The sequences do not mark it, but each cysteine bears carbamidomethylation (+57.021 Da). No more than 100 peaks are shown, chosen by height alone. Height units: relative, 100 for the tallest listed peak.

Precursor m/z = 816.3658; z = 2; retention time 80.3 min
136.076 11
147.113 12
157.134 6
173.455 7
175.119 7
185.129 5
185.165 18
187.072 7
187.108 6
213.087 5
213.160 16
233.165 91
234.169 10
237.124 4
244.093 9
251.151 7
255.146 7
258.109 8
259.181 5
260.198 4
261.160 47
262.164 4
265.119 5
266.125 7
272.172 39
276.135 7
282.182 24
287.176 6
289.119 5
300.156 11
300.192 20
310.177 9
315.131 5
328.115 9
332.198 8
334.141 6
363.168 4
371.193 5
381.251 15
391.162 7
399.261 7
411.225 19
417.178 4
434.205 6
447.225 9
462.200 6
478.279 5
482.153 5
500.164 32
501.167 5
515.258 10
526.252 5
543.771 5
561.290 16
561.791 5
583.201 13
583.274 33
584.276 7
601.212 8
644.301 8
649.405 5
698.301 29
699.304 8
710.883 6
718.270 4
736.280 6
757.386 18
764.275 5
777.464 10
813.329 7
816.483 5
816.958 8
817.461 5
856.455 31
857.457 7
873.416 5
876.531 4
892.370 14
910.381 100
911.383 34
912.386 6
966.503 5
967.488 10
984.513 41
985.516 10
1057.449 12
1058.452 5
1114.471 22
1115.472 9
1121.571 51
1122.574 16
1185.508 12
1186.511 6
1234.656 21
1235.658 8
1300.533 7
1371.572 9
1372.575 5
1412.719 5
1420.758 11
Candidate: FLADAGFPDDGDTYK (prob. 99%)
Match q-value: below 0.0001 | Taxon: Fusobacterium nucleatum | Order taken from the database: F1-L2
Fragment matches: Imm-Y at 136.076 | y1 at 147.113 | a2 at 233.165 | a2+i at 234.169 | int DAG at 244.093 | int ADA at 258.109 | b2 at 261.160 | b2+i at 262.164 | int AGF at 276.135 | int LAD at 300.156 | y2 at 310.177 | int ADAG at 315.131 | int PDD at 328.115 | b3 at 332.198 | int LADA at 371.193 | int DAGF at 391.162 | y3 at 411.225 | int GFPD at 417.178 | b4 at 447.225 | int PDDGD at 500.164 | int PDDGD+i at 501.167 | y4 at 526.252 | y5 at 583.274 | y5+i at 584.276 | int PDDGDT at 601.212 | y6 at 698.301 | y6+i at 699.304 | y7 at 813.329 | y8-H2O at 892.370 | y8 at 910.381 | y8+i at 911.383 | y8+2i at 912.386 | y9 at 1057.449 | y9+i at 1058.452 | y10 at 1114.471 | y10+i at 1115.472 | y11 at 1185.508 | y11+i at 1186.511 | y12 at 1300.533 | y13 at 1371.572 | y13+i at 1372.575
Likely also present: VISVLHQVIENEPR, charge 2, m/z 816.96; its peaks: y1 at 175.119 | b2 at 213.160 | y2 at 272.172 | b3 at 300.192 | b4 at 399.261 | y4 at 515.258 | y5 at 644.301 | b6 at 649.405 | y6 at 757.386 | b7 at 777.464 | y7 at 856.455 | b8 at 876.531 | y8 at 984.513 | y9 at 1121.571 | y10 at 1234.656 | y12 at 1420.758

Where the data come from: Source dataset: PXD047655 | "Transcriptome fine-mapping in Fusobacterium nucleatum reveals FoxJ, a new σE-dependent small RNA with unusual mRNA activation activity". The sample is from Fusobacterium nucleatum subsp. nucleatum ATCC 23726. Proteins were proteolysed with trypsin. Mass spectrometer Orbitrap Fusion, fragmentation HCD.